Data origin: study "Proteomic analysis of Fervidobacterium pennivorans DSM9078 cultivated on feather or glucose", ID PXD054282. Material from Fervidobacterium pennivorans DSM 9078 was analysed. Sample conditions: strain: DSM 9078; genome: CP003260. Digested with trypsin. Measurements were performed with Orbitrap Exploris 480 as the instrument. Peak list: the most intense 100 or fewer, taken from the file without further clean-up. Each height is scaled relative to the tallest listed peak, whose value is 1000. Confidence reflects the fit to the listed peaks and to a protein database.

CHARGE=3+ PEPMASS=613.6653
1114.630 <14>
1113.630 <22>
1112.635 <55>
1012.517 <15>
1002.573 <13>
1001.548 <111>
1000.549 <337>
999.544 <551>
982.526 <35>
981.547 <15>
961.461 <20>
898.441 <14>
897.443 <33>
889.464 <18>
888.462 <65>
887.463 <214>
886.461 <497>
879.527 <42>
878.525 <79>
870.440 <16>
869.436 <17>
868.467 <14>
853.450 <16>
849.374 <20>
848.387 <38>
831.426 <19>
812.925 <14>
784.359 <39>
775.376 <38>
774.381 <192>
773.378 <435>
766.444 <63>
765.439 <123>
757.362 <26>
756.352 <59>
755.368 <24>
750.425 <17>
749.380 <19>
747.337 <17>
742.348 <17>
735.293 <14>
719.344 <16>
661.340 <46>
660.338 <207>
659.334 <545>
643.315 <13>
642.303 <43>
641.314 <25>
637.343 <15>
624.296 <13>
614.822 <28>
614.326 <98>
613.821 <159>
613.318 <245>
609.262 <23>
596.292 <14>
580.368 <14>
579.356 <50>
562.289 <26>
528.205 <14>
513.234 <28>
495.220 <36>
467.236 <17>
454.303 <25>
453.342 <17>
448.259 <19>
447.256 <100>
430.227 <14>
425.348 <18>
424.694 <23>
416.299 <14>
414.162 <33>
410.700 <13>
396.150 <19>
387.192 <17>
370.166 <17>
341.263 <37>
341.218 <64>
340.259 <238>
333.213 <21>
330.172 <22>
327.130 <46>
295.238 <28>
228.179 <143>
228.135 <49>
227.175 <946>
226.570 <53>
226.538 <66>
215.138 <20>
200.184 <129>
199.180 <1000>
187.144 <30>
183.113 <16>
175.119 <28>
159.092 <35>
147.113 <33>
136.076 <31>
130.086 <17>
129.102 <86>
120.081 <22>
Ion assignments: 147.113: y1+ +K | 416.299: y3+ +LR | 579.356: y4+ +Y | 765.439: y5+ +W | 878.525: y6+ +I | 812.925: y13++ | 215.138: b2+ +LT | 719.344: b7+ | 848.387: b8+ +E | 424.694: b8++ | 961.461: b9+ +I | 129.102: y1-H2O+ | 130.086: y1-NH3+ | 187.144: a2+ | 136.076: Y immonium | 159.092: W immonium | 766.444: y5+ isotope | 879.527: y6+ isotope
Rank 1: LTKDGGM[Oxidation]EIIWYLRK
Estimated probability: 0.90
Modified residues: oxidation on M7
Monoisotopic mass: 1837.9760 Da
Mass error: -1.1 ppm
Backbone bonds with an ion: 8 of 14
Protein: ABC-type dipeptide transport system, periplasmic component (Ferpe_1837, H9UEE5)
Taxon: Fervidobacterium pennivorans
Precursor neutral mass: 1837.974 Da
Likely co-fragmented peptide: IIILNPDNSVK, 2+, precursor 613.36. Ions: 227.175: b2+ | 333.213: y3+ | 340.259: b3+ | 447.256: y4+ | 453.342: b4+ | 659.334: y6+ | 773.378: y7+ | 886.461: y8+ | 999.544: y9+ | 1112.635: y10+